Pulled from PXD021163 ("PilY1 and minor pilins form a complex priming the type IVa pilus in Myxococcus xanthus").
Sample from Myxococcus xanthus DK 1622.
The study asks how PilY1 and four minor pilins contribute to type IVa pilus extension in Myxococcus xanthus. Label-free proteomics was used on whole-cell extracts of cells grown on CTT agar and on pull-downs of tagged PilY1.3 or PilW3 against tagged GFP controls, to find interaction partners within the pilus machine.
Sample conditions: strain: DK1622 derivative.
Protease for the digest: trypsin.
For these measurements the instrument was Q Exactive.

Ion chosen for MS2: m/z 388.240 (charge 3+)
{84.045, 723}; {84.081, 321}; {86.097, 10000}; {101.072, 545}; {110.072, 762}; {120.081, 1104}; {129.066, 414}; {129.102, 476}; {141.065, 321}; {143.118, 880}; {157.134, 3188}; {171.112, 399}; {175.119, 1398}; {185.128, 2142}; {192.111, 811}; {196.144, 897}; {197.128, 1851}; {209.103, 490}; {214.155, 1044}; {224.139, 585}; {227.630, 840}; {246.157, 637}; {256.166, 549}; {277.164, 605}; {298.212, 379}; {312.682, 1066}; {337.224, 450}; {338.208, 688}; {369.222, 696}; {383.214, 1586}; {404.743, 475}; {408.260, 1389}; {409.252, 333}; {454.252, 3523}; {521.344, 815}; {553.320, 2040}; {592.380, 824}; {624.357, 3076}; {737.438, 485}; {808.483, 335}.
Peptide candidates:
1) QLLAIAVAHAR (0.99)
Modified residues: none; Calculated monoisotopic mass: 1161.6982 Da; Bonds covered: 8 of 10; Protein: NADPH-dependent FMN reductase (MXAN_6498, Q1CYA2); Taxon: Myxococcus xanthus; Precursor neutral mass: 1161.698 Da; Order not shown by the fragments: Q1-L3
Interpreted peaks: 84.045 is imm(Q-NH3), 86.097 is imm(L/I), 101.072 is a1, 110.072 is imm(H), 143.118 is int AV-CO, 157.134 is int LA-CO, 171.112 is int AV, 175.119 is y1, 185.128 is int LA, 192.111 is y3²⁺, 209.103 is int AH, 214.155 is a2, 224.139 is b2-H2O, 227.630 is y4²⁺, 246.157 is y2, 256.166 is int AIA, 277.164 is y5²⁺, 298.212 is int LLA, 312.682 is y6²⁺, 337.224 is b3-H2O, 338.208 is b3-NH3, 369.222 is y7²⁺, 383.214 is y3, 404.743 is y8²⁺, 408.260 is b4-H2O, 454.252 is y4, 521.344 is b5-H2O, 553.320 is y5, 592.380 is b6-H2O, 624.357 is y6, 737.438 is y7, 808.483 is y8